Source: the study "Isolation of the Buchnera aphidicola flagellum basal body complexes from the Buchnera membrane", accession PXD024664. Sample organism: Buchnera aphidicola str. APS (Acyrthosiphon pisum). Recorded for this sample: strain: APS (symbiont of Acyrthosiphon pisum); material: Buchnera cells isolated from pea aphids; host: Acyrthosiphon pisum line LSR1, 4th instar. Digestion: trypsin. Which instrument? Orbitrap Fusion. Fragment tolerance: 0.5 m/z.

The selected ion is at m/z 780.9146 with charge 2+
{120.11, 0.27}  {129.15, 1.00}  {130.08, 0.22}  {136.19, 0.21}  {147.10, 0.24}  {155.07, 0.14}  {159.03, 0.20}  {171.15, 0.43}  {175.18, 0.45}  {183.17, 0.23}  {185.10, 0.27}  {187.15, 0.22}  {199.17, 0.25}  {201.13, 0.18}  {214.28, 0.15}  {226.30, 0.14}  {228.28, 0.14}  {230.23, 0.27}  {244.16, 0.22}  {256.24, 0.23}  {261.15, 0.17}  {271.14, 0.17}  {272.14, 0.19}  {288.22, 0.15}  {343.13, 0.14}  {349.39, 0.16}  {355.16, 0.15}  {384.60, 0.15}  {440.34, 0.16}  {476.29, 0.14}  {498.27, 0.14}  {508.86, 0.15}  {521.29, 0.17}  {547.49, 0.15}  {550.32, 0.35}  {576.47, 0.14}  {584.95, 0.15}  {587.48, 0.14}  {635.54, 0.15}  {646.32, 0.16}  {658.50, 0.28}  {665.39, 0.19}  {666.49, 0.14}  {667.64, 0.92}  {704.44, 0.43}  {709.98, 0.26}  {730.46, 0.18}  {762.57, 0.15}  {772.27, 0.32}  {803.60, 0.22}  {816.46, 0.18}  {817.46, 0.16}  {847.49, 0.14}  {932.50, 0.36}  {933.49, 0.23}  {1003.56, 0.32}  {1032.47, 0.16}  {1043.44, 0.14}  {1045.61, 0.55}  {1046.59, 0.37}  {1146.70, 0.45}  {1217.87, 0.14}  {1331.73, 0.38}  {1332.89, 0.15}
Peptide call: TKNATLEVSEALER (confident)
Chemical formula: C65H113N19O25; Precursor mass error: -0.5 ppm; Share of listed intensity explained: 29%; Bonds covered: 7 of 13; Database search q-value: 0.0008; Residues whose order the peaks leave open: T1-K2, N3-A4, S9-E13
Ion assignments: 175.18 (y1); 230.23 (b2); 498.27 (b5-H2O); 704.44 (y6); 730.46 (y13 2+ or a7); 772.27 (parent-H2O 2+); 803.60 (y7); 932.50 (y8); 933.49 (y8 iso1); 1045.61 (y9); 1046.59 (y9 iso1); 1146.70 (y10); 1331.73 (y12); 1332.89 (y12 iso1)